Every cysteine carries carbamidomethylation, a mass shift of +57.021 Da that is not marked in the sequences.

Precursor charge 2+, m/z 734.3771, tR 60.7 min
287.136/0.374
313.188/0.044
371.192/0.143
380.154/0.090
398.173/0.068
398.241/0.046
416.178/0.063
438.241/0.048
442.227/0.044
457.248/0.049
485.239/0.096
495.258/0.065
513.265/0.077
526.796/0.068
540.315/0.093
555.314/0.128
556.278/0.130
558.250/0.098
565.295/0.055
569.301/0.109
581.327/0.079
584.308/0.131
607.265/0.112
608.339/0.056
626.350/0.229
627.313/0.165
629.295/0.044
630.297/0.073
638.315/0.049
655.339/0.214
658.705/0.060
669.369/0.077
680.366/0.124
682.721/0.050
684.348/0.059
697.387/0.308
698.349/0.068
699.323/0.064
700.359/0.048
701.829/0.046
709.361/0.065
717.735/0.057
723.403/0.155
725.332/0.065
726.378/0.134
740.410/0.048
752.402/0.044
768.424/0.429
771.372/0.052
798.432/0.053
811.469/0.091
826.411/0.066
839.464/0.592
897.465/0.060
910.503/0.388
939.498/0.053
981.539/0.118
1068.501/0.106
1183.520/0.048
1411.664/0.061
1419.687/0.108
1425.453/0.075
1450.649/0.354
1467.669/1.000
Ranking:
#1 LEQLAAAAAAAAEPGN 99%
PTMs: none
Elemental formula: C62H102N18O23
Calculated monoisotopic mass: 1466.7365 Da
Precursor mass error: +2.1 ppm
Explained intensity: 42%
Bond coverage: 10 of 15
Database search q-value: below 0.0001
Protein match: Carboxylic ester hydrolase (ces3, A0A8C9ZGY3)
Position in protein: 546-561
Residues whose order the peaks leave open: L1-Q3, L4-A5, P14-N16
Annotation:
m/z 287.136: y3
m/z 313.188: internal-QLA
m/z 371.192: b3
m/z 398.173: y4-H2O
m/z 416.178: y4
m/z 442.227: internal-EQLA
m/z 555.314: b5
m/z 558.250: y6
m/z 608.339: b6-H2O
m/z 626.350: b6
m/z 629.295: y7
m/z 680.366: b7-NH3
m/z 697.387: b7
m/z 768.424: b8
m/z 771.372: y9
m/z 811.469: a9
m/z 839.464: b9
m/z 910.503: b10
m/z 981.539: b11

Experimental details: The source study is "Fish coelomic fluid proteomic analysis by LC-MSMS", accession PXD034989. The digestion used trypsin. These spectra were measured on timsTOF Pro.